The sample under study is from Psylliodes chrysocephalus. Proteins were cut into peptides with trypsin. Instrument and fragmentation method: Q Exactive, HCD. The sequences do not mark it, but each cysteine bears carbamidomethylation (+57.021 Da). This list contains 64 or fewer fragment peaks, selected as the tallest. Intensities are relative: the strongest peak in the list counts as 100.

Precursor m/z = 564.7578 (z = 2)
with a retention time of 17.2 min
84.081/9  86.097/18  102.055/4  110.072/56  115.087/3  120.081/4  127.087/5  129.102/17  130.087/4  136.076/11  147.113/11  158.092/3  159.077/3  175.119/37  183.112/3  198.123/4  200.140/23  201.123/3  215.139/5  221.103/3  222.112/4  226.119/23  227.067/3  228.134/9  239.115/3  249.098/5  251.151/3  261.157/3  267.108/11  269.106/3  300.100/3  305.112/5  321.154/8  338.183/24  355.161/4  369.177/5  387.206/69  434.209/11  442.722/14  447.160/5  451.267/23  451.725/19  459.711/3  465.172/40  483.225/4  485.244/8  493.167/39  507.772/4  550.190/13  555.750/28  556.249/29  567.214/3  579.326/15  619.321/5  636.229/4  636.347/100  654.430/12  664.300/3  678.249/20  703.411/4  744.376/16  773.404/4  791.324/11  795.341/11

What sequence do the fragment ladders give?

Precursor (2+) at m/z 564.7578: neutral mass 1127.501 Da.

Stepping through the y ions from the C-terminus, beginning from water plus a proton (19.018):
y1 175.119: +156.101 = R
y2 338.183: +163.064 = Y
y3 451.267: +113.084 = L/I
y4 579.326: +128.059 = Q
y5 636.347: +57.021 = G
y6 773.404: +137.057 = H
What is left from the last y ion to MH+: 355.10 = an unassigned stretch

b ions: N-terminus first, starting mass one proton (1.007):
b ion 227.067: +226.060 = an unassigned stretch
b ion 493.167: +266.100 = a gap that could be E + H
b ion 550.190: +57.023 = G
b ion 678.249: +128.059 = Q
(MH+ - H2O) less the final b ion: 432.25 = an unassigned stretch

Given the precursor mass, the b ion at 227.067 and the y ion at 773.404 break bonds that are 129.04 apart: E

Putting the steps together: [226.060]EHGQLYR. This is not a full sequence. I and L are not distinguished.

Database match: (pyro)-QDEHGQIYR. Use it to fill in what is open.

226.060 Da is (pyro)-QD, whose residues add up to 226.059.
Calculated mass 1127.500 Da; observed 1127.501 Da.

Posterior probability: 99%
Ions assigned:
mz,ion
175.119,y1
338.183,y2
451.267,y3
579.326,y4
636.347,y5
773.404,y6
387.206,y6²⁺
451.725,y7²⁺
227.067,b2
493.167,b4
550.190,b5
678.249,b6
158.092,y1-NH3
321.154,y2-NH3
619.321,y5-NH3
442.722,y7-H2O²⁺
465.172,a4
555.750,parent-H2O²⁺
556.249,parent-NH3²⁺
239.115,EH-CO internal
249.098,EH-H2O internal
267.108,EH internal
86.097,imm(L/I)
102.055,imm(E)
110.072,imm(H)
136.076,imm(Y)